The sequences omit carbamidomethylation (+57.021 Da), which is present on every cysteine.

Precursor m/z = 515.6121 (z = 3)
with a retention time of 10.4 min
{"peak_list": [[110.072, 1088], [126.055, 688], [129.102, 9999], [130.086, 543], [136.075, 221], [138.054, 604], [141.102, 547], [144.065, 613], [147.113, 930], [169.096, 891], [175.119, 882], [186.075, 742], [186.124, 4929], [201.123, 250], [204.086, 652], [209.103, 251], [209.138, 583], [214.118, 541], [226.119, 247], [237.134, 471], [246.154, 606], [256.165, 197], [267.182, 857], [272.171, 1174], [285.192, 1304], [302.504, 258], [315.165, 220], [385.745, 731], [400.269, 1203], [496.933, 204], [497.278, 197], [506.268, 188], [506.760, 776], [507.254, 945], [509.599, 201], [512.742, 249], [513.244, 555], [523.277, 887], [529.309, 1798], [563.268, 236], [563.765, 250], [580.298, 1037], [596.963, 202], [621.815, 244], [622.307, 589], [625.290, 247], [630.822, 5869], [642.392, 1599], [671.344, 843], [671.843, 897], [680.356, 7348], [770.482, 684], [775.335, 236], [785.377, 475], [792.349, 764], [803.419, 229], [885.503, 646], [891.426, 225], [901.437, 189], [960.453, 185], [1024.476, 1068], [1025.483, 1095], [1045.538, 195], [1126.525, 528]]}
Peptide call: GKVTNCDKLEKPR, secure, 99%
Mods: only the fixed ones; Elemental formula: C64H113N21O21S; Monoisotopic mass: 1543.8141 Da; Mass error: +0.3 ppm; Share of listed intensity explained: 54%; Bond coverage: 10 of 12; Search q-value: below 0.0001; From protein: Chitin-binding type-2 domain-containing protein (100122740, A0A7M7LJH6); Measured neutral mass: 1543.814 Da; Order not shown by the fragments: G1-K2, C6-D7
Fragment annotation: 169.096 (b2-NH3), 175.119 (y1), 186.124 (b2), 201.123 (int. VT), 267.182 (b3-H2O), 272.171 (y2), 285.192 (b3), 315.165 (int. VTN), 385.745 (y6++), 400.269 (y3), 523.277 (y8++), 529.309 (y4), 580.298 (y9++), 621.815 (y10-H2O++), 622.307 (y10-NH3++), 630.822 (y10++), 642.392 (y5), 671.344 (y11-H2O++), 671.843 (y11-NH3++), 680.356 (y11++), 770.482 (y6), 775.335 (b7), 1045.538 (y8)

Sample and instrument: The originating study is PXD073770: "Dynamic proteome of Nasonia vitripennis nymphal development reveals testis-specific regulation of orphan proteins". In terms of species, the sample is from Nasonia vitripennis. Digest: trypsin. Note that the instrument was Q Exactive HF.